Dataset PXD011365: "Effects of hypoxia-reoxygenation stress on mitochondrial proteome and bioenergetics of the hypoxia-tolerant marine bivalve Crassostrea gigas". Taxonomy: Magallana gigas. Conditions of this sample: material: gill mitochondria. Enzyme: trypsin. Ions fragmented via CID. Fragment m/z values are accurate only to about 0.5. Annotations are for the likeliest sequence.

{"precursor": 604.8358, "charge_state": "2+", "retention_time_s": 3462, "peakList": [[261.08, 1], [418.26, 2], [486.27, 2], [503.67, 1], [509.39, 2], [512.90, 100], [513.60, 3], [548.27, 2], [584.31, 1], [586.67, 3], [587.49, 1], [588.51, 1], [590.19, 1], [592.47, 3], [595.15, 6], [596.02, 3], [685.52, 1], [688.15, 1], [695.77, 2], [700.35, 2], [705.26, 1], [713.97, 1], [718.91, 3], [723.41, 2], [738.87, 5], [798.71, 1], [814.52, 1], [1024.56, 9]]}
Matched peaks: 512.90 is y9++, 1024.56 is y9, 592.47 is y5-H2O, 723.41 is y6, 486.27 is b5
Peptide candidates:
1) IAPGFLTTFNK: 99%
Calculated mass: 1207.6601 Da | Explained intensity: 72% | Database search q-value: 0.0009 | Neutral mass: 1207.657 Da | Order not fixed by the main ion series: I1-A2, P3-F5, L6-K11